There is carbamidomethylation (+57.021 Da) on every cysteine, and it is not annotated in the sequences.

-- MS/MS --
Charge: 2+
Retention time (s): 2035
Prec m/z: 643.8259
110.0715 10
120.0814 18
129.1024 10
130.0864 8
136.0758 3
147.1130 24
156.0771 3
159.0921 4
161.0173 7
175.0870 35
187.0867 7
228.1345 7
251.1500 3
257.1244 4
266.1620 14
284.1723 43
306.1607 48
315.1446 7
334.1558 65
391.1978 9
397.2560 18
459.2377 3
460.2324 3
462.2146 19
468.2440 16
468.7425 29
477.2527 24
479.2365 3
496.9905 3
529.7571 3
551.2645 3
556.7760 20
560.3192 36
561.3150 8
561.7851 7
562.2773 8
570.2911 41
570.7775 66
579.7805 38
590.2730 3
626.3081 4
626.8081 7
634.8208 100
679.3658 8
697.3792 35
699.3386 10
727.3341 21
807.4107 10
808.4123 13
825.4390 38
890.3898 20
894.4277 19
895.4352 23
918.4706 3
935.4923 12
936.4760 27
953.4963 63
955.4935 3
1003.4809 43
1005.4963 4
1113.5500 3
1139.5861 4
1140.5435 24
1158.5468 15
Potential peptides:
1) FWQQHYLHK - 0.99
Modifications: none
Error: +1.3 ppm
Backbone bonds with an ion: 8 of 8
Neutral mass: 1285.637 Da
Fragment assignments: 147.1130 is y1 | 284.1723 is y2 | 397.2560 is y3 | 560.3192 is y4 | 697.3792 is y5 | 825.4390 is y6 | 953.4963 is y7 | 477.2527 is y7++ | 1139.5861 is y8 | 570.2911 is y8++ | 334.1558 is b2 | 462.2146 is b3 | 590.2730 is b4 | 727.3341 is b5 | 890.3898 is b6 | 1003.4809 is b7 | 1140.5435 is b8 | 570.7775 is b8++ | 129.1024 is y1-H2O | 130.0864 is y1-NH3 | 266.1620 is y2-H2O | 808.4123 is y6-NH3 | 936.4760 is y7-NH3 | 468.7425 is y7-NH3++ | 306.1607 is a2 | 562.2773 is a4 | 699.3386 is a5 | 634.8208 is precursor-H2O++ | 251.1500 is int. LH | 257.1244 is int. QQ | 315.1446 is int. WQ | 110.0715 is H immonium | 120.0814 is F immonium | 136.0758 is Y immonium | 159.0921 is W immonium

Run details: In terms of species, the sample is from Homo sapiens. Protein cleavage by trypsin. The data were collected using HCD fragmentation.